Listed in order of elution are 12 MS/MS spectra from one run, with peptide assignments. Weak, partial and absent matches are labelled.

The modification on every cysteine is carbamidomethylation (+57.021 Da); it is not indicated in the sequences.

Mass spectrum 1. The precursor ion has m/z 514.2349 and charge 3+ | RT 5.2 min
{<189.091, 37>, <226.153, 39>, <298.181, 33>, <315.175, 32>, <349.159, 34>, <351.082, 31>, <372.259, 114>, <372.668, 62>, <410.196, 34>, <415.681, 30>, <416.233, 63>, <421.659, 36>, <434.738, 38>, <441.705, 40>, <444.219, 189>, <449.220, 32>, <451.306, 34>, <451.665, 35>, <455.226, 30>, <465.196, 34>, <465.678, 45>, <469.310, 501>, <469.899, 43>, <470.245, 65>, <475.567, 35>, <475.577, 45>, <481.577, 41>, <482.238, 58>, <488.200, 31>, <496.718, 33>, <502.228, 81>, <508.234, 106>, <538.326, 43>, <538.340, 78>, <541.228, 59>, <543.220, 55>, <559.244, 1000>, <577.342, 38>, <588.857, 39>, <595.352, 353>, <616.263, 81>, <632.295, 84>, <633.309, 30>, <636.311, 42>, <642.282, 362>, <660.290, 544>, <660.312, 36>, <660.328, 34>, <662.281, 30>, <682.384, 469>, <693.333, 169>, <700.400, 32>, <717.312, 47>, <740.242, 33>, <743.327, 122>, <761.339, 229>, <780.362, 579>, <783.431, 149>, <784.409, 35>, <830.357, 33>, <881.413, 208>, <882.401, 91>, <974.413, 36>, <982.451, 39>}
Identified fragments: 372.259: y_3, 469.310: y_4, 636.311: y_5, 693.333: y_6, 780.362: y_7, 881.413: y_8, 982.451: y_9, 315.175: b_3, 444.219: b_4, 559.244: b_5, 660.290: b_6, 761.339: b_7, 538.340: y_5-H3PO4, 595.352: y_6-H3PO4, 298.181: y_6-H3PO4(2+), 682.384: y_7-H3PO4, 783.431: y_8-H3PO4, 541.228: b_5-H2O, 642.282: b_6-H2O, 743.327: b_7-H2O, 830.357: b_8-H2O, 415.681: b_8-H2O(2+), 974.413: b_10-H3PO4, 632.295: a_6, 481.577: precursor-H3PO4(3+), 508.234: precursor-H2O(3+), 226.153: int PK
Shortlist:
* RASEDTTSGS[Phospho]PPKK (prob. 99%)
Mods: phosphorylation on S10 | Molecular formula: C59H102N19O27P | Precursor error: -6.6 ppm | Share of listed intensity explained: 78% | Species: Homo sapiens | Stretches of unproven order: R1-S3, P12-K14

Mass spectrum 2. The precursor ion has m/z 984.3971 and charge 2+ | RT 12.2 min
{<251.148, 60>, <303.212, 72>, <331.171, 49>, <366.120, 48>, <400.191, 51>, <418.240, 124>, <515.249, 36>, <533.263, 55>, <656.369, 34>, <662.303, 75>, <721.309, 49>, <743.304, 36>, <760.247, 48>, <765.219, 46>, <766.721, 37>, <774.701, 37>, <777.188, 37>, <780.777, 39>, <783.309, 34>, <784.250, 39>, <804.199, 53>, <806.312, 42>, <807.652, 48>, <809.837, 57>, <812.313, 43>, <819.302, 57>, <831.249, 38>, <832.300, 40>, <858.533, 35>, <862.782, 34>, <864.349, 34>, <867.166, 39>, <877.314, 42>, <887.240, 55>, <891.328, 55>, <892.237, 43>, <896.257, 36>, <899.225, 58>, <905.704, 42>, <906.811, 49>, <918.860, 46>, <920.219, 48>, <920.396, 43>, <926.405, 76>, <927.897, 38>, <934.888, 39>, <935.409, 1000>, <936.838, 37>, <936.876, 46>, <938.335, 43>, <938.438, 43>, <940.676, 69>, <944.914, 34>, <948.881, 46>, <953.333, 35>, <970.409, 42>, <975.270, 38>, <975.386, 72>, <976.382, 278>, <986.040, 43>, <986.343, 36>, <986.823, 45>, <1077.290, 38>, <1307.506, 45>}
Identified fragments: 303.212: y_2, 418.240: y_3, 533.263: y_4, 662.303: y_5, 864.349: y_7, 400.191: b_3, 515.249: y_4-H2O, 920.396: b_8-NH3, 935.409: precursor-H3PO4(2+), 975.386: precursor-H2O(2+)
Shortlist:
* RENPPVEDS[Phospho]SDEDDKR (prob. 65%)
* RENPPVEDSS[Phospho]DEDDKR (prob. 25%)
Species: Homo sapiens

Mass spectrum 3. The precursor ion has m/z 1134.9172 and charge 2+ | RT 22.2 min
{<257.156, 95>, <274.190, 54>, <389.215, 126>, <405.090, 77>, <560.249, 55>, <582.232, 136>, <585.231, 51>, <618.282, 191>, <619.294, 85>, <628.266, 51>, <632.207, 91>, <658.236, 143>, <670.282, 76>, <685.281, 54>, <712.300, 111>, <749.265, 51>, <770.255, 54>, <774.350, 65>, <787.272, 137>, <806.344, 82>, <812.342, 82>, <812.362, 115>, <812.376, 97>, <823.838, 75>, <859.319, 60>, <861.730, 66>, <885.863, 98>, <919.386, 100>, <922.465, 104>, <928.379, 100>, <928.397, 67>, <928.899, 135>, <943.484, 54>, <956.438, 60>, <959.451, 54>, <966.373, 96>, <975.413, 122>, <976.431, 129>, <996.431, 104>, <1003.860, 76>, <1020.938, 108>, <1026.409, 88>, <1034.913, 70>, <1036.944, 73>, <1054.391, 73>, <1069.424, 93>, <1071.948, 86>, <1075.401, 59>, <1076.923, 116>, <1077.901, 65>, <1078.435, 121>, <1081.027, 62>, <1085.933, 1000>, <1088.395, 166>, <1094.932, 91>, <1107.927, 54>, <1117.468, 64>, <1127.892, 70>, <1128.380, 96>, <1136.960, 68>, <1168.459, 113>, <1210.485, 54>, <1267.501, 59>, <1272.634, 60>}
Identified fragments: 274.190: y_2, 389.215: y_3, 618.282: y_5, 812.362: y_7, 975.413: y_8, 928.397: y_16(2+), 1069.424: y_18(2+), 257.156: y_2-NH3, 919.386: y_16-H2O(2+), 658.236: b_6-H3PO4, 787.272: b_7-H3PO4, 1085.933: precursor-H3PO4(2+), 928.899: y_16(2+) M+1
Shortlist:
* MS[Phospho]DPNMEANSHYGHNDDVR (prob. 80%)
* MSDPNMEANS[Phospho]HYGHNDDVR (prob. 15%)
Species: Homo sapiens

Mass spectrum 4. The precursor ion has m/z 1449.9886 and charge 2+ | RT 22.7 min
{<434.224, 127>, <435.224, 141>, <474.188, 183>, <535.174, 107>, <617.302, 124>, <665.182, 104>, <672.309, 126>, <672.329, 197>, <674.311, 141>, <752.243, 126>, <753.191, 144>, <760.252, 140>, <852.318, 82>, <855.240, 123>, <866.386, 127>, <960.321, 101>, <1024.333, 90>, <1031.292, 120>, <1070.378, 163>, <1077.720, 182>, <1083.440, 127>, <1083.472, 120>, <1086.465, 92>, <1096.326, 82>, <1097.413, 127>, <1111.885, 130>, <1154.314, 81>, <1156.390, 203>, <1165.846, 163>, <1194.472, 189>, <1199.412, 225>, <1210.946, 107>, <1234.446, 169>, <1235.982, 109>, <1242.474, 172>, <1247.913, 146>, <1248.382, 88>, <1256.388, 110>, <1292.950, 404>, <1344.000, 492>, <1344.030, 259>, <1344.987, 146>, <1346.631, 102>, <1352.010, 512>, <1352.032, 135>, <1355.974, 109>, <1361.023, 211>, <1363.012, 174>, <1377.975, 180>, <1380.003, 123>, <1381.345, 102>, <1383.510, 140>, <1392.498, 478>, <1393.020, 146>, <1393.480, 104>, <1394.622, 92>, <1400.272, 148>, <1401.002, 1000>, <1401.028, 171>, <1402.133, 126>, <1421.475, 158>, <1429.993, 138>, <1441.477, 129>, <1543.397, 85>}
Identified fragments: 434.224: y_3, 672.329: y_5, 1083.472: y_9, 1070.378: y_17(2+), 1247.913: y_20(2+), 760.252: b_7, 1194.472: y_10-H2O, 1111.885: y_18-H3PO4(2+), 1401.002: precursor-H3PO4(2+), 1441.477: precursor-NH3(2+)
Shortlist:
* AFGESST[Phospho]ES[Phospho]DEEEEEGCGHTHCVR (prob. 40%)
* AFGES[Phospho]STES[Phospho]DEEEEEGCGHTHCVR (prob. 20%)
* AFGESS[Phospho]TES[Phospho]DEEEEEGCGHTHCVR (prob. 20%)
* something unlisted (prob. 20%)

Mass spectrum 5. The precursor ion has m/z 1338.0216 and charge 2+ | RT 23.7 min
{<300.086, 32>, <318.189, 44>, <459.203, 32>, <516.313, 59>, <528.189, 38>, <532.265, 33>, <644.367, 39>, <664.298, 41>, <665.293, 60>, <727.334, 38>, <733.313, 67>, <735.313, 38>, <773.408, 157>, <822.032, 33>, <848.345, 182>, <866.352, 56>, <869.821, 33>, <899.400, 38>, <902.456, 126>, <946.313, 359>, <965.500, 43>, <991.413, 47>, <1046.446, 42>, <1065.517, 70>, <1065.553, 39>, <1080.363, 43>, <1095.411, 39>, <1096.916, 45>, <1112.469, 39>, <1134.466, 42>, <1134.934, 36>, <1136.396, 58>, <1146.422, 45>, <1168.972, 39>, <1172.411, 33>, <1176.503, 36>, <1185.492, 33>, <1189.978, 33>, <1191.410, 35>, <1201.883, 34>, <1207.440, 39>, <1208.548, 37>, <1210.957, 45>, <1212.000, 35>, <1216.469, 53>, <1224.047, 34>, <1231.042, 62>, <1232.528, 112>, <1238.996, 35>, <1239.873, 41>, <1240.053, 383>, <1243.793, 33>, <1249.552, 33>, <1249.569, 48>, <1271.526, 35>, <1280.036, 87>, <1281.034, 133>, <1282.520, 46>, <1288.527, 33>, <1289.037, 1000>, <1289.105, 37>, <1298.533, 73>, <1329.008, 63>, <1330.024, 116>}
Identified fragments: 516.313: y_4, 644.367: y_5, 773.408: y_6, 902.456: y_7, 1065.517: y_8, 664.298: b_5, 946.313: b_7, 1172.411: b_9, 1080.363: b_16(2+), 1249.569: y_10-H3PO4, 733.313: b_6-H3PO4, 848.345: b_7-H3PO4, 1095.411: b_17-H3PO4(2+), 1289.037: precursor-H3PO4(2+), 1329.008: precursor-H2O(2+)
Shortlist:
* KYQEDS[Phospho]DPERS[Phospho]DYEEQQLQK (prob. 99%)
Mods: phosphorylation on S6 and phosphorylation on S11 | Molecular formula: C105H161N29O49P2 | Precursor error: -7.0 ppm | Share of listed intensity explained: 47% | Species: Homo sapiens | Stretches of unproven order: K1-D5, S6-D7, P8-E9, R10-D12, Q17-K20

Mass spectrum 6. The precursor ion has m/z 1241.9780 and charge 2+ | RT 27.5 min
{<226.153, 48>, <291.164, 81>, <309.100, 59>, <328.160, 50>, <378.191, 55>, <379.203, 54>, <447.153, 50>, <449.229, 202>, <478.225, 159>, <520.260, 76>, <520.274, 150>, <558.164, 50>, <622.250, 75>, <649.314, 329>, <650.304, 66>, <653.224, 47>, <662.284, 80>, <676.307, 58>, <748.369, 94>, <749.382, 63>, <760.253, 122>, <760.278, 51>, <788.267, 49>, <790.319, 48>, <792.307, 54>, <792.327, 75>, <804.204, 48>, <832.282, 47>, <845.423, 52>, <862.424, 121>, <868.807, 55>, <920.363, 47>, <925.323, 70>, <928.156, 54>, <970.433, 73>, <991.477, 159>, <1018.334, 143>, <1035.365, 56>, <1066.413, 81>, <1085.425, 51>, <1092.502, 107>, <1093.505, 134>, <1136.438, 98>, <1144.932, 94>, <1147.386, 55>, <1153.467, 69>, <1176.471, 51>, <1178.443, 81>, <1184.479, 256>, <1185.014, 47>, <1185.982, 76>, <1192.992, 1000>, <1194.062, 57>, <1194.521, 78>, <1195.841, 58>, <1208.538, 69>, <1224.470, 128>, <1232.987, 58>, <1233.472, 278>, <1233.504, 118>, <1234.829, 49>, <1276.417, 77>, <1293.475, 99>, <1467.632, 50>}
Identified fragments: 291.164: y_3, 378.191: y_4, 449.229: y_5, 520.274: y_6, 649.314: y_7, 748.369: y_8, 862.424: y_9, 991.477: y_10, 1092.502: y_11, 478.225: b_4, 760.253: b_6, 1018.334: b_8, 1147.386: b_9, 1276.417: b_10, 1085.425: y_20-H3PO4(2+), 662.284: b_6-H3PO4, 920.363: b_8-H3PO4, 1178.443: b_10-H3PO4, 1293.475: b_11-H3PO4, 1192.992: precursor-H3PO4(2+), 1232.987: precursor-H2O(2+), 1233.472: precursor-NH3(2+), 1093.505: y_11 M+1
Shortlist:
* SKFDS[Phospho]DEEEEDTENVEAASSGK (prob. 98%)
Mods: phosphorylation on S5 | Molecular formula: C96H148N25O50P | Precursor error: -5.2 ppm | Share of listed intensity explained: 57% | Species: Homo sapiens | Stretches of unproven order: S1-D4, S5-D6, S20-K22

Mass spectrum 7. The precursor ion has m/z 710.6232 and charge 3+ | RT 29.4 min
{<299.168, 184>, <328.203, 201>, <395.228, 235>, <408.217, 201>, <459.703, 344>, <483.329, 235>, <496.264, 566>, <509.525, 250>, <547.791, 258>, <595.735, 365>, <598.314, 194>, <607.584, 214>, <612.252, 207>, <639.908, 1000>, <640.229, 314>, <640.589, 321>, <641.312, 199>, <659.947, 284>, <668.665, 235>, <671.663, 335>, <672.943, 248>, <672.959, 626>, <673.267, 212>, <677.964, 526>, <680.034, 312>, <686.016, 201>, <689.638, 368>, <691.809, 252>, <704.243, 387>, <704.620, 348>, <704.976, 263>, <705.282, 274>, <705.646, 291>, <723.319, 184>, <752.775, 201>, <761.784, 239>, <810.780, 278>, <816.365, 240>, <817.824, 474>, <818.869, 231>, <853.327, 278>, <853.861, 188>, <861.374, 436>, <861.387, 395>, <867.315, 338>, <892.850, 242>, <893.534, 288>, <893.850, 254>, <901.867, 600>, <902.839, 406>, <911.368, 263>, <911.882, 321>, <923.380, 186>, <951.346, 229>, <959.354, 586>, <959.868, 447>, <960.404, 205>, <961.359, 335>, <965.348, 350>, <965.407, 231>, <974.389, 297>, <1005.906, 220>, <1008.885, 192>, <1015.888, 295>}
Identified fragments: 496.264: y_4, 959.354: y_16(2+), 639.908: y_16(3+), 1008.885: y_17(2+), 817.824: b_14(2+), 641.312: y_5-H2O, 595.735: y_10-H3PO4(2+), 677.964: precursor-H3PO4(3+), 704.620: precursor-H2O(3+)
Shortlist:
* LVNALSEDTGHS[Phospho]S[Phospho]YPSHR (prob. 15%)
* LVNALSEDT[Phospho]GHS[Phospho]SYPSHR (prob. 10%)
* LVNALSEDTGHS[Phospho]SYPS[Phospho]HR (prob. 5%)
* LVNALSEDT[Phospho]GHSS[Phospho]YPSHR (prob. 5%)
* something unlisted (prob. 65%)

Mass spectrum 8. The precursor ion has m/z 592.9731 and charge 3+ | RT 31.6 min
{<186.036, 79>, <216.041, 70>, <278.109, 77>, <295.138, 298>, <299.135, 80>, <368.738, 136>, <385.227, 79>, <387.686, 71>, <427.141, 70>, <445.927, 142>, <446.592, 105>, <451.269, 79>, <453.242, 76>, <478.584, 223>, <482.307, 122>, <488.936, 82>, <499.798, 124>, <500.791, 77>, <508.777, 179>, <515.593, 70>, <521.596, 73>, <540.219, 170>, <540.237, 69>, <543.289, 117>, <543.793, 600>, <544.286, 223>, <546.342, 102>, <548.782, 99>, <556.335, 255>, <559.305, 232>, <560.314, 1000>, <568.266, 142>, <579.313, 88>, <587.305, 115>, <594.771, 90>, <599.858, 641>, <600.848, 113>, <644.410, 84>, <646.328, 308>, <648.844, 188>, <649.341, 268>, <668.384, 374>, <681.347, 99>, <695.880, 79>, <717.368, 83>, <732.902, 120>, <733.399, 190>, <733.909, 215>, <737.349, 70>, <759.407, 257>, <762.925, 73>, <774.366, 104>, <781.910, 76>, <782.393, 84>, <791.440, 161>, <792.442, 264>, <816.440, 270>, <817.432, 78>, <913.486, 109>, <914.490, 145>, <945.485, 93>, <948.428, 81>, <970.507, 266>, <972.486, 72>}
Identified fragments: 482.307: y_4, 548.782: y_9(2+), 648.844: y_11(2+), 717.368: y_12(2+), 478.584: y_12(3+), 781.910: y_13(2+), 521.596: y_13(3+), 568.266: b_5, 681.347: b_6, 451.269: y_8-H3PO4(2+), 499.798: y_9-H3PO4(2+), 556.335: y_10-H3PO4(2+), 599.858: y_11-H3PO4(2+), 668.384: y_12-H3PO4(2+), 732.902: y_13-H3PO4(2+), 560.314: precursor-H3PO4(3+), 587.305: precursor-NH3(3+), 649.341: y_11(2+) M+1, 733.399: y_13-H3PO4(2+) M+1
Shortlist:
* TLEHSLPPS[Phospho]PRPLPR (prob. 99%)
Mods: phosphorylation on S9 | Molecular formula: C76H126N23O24P | Precursor error: -6.1 ppm | Share of listed intensity explained: 40% | Species: Homo sapiens | Stretches of unproven order: T1-L2, P7-R11, P12-R15

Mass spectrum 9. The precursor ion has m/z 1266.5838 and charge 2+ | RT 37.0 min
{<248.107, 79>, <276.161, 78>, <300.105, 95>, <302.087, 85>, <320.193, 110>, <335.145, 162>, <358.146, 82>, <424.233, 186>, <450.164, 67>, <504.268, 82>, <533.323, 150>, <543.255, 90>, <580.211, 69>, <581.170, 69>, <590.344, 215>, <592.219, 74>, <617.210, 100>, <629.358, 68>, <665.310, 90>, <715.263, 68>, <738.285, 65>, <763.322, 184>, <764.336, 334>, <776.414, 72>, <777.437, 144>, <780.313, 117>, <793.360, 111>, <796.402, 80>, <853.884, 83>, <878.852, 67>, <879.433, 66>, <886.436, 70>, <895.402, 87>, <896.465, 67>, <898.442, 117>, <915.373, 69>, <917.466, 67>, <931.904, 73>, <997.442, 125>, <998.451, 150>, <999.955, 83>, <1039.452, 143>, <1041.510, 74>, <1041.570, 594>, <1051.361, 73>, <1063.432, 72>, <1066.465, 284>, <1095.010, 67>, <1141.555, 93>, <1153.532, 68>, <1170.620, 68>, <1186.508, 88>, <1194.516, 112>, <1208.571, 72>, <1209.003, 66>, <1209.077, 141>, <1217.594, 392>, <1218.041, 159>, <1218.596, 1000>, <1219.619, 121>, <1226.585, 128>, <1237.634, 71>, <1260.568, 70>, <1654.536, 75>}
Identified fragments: 533.323: y_5, 590.344: y_6, 776.414: y_7, 1041.570: y_10, 1170.620: y_11, 998.451: y_18(2+), 763.322: b_7, 997.442: b_9, 878.852: b_16(2+), 1041.510: y_20-H3PO4(2+), 335.145: b_3-H2O, 1066.465: b_10-H3PO4, 1095.010: b_21-H3PO4(2+), 1217.594: precursor-H3PO4(2+)
Shortlist:
* HSQPSPEPHS[Phospho]PTEPPAWGSSIVK (prob. 85%)
* HSQPSPEPHSPT[Phospho]EPPAWGSSIVK (prob. 5%)
Mods: phosphorylation on S10 | Molecular formula: C109H163N30O38P | Precursor error: +1.9 ppm | Share of listed intensity explained: 31% | Species: Homo sapiens | Stretches of unproven order: H1-S5, P6-E7, P8-H9, S10-T12, P14-A16, S19-K23

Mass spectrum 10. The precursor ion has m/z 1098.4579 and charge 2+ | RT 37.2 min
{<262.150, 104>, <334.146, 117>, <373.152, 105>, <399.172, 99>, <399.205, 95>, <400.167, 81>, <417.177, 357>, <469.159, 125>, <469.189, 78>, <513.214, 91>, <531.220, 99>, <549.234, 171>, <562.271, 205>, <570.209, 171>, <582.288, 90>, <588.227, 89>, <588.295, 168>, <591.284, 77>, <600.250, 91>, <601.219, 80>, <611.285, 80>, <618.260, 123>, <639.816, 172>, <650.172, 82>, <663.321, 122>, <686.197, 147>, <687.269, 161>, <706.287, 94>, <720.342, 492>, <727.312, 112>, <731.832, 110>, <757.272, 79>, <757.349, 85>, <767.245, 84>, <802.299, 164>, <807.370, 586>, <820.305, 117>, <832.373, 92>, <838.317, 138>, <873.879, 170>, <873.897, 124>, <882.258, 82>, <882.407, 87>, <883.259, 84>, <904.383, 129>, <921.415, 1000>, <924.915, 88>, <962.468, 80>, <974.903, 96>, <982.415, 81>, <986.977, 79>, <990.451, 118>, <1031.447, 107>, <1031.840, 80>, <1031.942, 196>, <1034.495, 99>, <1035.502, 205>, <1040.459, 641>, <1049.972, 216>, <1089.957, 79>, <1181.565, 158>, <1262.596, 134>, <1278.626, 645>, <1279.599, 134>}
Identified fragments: 262.150: y_2, 399.205: y_3, 562.271: y_4, 663.321: y_5, 720.342: y_6, 807.370: y_7, 921.415: y_8, 1034.495: y_9, 1181.565: y_10, 591.284: y_10(2+), 1278.626: y_11, 639.816: y_11(2+), 982.415: y_17(2+), 334.146: b_3, 549.234: b_5, 904.383: y_8-NH3, 582.288: y_10-H2O(2+), 731.832: y_13-H3PO4(2+), 832.373: y_15-H3PO4(2+), 417.177: b_4-H2O, 531.220: b_5-H2O, 618.260: b_6-H2O, 820.305: b_8-H3PO4, 1089.957: precursor-NH3(2+)
Shortlist:
* TMTTNSS[Phospho]DPFLNSGTYHSR (prob. 65%)
* TMTTNS[Phospho]SDPFLNSGTYHSR (prob. 35%)
Species: Homo sapiens

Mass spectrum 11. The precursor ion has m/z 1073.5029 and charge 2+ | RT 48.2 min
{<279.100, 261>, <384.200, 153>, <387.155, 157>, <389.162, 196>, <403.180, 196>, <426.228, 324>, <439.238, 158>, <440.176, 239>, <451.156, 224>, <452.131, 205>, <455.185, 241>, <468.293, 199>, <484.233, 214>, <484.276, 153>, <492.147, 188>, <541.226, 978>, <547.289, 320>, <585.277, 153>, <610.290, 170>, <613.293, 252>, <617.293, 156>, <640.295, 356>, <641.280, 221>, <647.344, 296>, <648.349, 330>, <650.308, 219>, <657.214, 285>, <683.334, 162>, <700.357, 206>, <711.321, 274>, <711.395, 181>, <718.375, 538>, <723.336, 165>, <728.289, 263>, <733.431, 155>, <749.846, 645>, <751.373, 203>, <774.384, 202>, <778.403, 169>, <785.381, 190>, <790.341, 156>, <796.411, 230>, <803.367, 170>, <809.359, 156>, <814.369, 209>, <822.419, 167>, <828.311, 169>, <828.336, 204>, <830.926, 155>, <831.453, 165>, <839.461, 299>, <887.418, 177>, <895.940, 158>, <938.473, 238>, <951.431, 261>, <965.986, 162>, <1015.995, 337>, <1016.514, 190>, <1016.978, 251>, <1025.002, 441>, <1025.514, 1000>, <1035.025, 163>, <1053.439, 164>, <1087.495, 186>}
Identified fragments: 647.344: y_6, 718.375: y_7, 831.453: y_8, 389.162: b_4, 541.226: b_9(2+), 700.357: y_13-H3PO4(2+), 814.369: y_14-NH3(2+), 938.473: y_17-H3PO4(2+), 484.233: b_5-H2O
Shortlist:
* ATSEIFHS[Phospho]QSFLATGSNLR (prob. 75%)
* ATSEIFHSQS[Phospho]FLATGSNLR (prob. 15%)
Species: Homo sapiens

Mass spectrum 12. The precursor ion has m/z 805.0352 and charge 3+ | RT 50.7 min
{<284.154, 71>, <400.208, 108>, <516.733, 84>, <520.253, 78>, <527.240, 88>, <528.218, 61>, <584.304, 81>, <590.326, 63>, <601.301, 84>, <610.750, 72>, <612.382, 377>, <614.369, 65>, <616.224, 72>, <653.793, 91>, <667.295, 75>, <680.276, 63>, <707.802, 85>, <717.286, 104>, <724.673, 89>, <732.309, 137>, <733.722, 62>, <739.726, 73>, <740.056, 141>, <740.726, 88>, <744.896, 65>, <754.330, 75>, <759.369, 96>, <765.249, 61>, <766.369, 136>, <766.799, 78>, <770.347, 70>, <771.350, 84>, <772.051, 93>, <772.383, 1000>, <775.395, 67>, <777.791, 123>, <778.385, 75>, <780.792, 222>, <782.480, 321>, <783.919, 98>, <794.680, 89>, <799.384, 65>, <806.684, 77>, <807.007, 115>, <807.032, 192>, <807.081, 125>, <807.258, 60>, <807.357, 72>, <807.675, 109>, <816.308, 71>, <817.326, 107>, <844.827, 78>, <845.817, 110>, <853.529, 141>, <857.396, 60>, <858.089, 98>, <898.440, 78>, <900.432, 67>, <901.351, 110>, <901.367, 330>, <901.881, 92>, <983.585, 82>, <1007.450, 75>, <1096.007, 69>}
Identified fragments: 612.382: y_5, 782.480: y_7, 853.529: y_8, 1007.450: y_17(2+), 400.208: b_3, 584.304: b_5, 780.792: b_12(2+), 816.308: b_13(2+), 844.827: b_14(2+), 901.367: b_15(2+), 527.240: b_9-H3PO4(2+), 610.750: b_10-H3PO4(2+), 667.295: b_11-H3PO4(2+), 772.383: precursor-H3PO4(3+)
Shortlist:
* GWRPSS[Phospho]REDS[Phospho]LEAGLPLQVR (prob. 35%)
* GWRPS[Phospho]SREDS[Phospho]LEAGLPLQVR (prob. 30%)
* GWRPS[Phospho]S[Phospho]REDSLEAGLPLQVR (prob. 25%)
Species: Homo sapiens

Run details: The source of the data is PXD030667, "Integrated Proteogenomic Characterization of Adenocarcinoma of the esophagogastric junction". Sample origin: Homo sapiens. Proteolysis was carried out with trypsin. Recorded on autoflex.